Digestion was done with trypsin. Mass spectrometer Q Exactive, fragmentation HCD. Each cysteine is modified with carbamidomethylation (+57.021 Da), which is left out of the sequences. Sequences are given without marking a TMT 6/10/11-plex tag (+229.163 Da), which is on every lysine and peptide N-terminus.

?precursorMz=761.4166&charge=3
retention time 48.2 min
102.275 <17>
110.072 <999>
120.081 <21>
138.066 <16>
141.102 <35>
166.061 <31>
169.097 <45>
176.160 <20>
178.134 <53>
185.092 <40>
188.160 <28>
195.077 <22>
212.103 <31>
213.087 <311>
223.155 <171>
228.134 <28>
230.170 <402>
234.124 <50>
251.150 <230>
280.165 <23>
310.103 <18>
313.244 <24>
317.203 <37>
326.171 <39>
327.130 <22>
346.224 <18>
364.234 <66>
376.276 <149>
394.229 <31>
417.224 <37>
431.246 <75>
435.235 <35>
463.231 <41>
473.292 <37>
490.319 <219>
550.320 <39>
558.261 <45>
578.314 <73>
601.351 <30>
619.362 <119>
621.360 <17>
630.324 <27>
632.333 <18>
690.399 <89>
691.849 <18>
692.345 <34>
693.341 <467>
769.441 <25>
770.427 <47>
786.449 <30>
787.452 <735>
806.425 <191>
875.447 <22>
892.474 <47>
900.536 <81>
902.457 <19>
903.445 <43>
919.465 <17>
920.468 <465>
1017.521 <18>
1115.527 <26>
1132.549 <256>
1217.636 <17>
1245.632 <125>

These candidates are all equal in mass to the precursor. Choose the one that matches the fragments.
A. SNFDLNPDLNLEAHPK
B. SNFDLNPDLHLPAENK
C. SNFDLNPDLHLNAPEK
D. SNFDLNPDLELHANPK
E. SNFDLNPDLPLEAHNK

SNFDLNPDLHLPAENK, labeled B. Per candidate, the matched b and y ions number 10 for A, 17 for B, 14 for C, 10 for D and 11 for E.

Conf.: 90%
Annotation: Imm-H at 110.07, y5 at 787.45, b4 at 693.34, b6 at 920.47, tag ion at 230.17, internal PD at 213.09, b8 at 1132.55, internal LH at 251.15, y2 at 490.32, b5 at 806.43, internal LH-CO at 223.16, y1 at 376.28, b9 at 1245.63, y3 at 619.36, y4 at 690.40, y6 at 900.54, b2 at 431.25, b3 at 578.31, internal LHL at 364.23, y5-NH3 at 770.43, a6 at 892.47, internal PA at 169.10, b6-NH3 at 903.45, internal PDLH at 463.23, internal PD-CO at 185.09, a3 at 550.32, internal PDL at 326.17, b1 at 317.20, y2-NH3 at 473.29, internal PA-CO at 141.10, internal NP at 212.10, y5++ at 394.23, y3-H2O at 601.35, y12-H2O++ at 786.45, internal LN at 228.13, b8-NH3 at 1115.53, y5-H2O at 769.44, internal NPD at 327.13, Imm-F at 120.08, b6-H2O at 902.46, b7 at 1017.52, b10++ at 691.85, a9 at 1217.64